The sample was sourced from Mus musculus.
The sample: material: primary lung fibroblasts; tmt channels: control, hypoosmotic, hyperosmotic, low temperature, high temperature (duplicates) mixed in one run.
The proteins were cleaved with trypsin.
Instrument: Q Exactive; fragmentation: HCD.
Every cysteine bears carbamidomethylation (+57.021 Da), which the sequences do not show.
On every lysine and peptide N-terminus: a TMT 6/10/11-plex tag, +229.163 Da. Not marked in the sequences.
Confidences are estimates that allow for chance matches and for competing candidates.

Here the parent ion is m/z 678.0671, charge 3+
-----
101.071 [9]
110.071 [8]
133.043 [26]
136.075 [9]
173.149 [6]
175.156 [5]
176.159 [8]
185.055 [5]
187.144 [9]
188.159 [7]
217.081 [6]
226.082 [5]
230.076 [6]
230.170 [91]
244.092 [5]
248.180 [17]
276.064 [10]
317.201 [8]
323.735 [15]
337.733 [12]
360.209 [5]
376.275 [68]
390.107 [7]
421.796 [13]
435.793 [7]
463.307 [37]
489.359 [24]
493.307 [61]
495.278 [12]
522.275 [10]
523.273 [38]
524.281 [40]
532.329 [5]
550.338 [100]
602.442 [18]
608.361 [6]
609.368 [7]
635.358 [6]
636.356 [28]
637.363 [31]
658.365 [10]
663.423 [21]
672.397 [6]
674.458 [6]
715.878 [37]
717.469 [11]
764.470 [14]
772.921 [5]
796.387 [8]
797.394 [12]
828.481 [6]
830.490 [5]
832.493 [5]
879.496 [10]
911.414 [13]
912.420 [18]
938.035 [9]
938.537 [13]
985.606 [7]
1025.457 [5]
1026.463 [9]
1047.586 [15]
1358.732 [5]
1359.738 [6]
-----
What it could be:
- SKPVDGGTDDIIK	0.99
Modified residues: only the fixed ones; Molecular formula: C81[13C]12H157N18[15N]3O28; Calculated mass: 2031.1821 Da; Share of listed intensity explained: 39%; Backbone bonds with an ion: 9 of 12; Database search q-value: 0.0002; Species: Mus musculus; Order not fixed by the main ion series: P3-V4, G6-T8
Fragment annotation:
230.076 int DGG
230.170 cleaved tag
317.201 b1
337.733 b2++
376.275 y1
435.793 b4++
489.359 y2
493.307 b5++
602.442 y3
658.365 b9++
672.397 precursor-NH3+++
674.458 b2
715.878 b10++
717.469 y4
832.493 y5
985.606 b5
1047.586 y8
1358.732 y11
1359.738 y11 iso1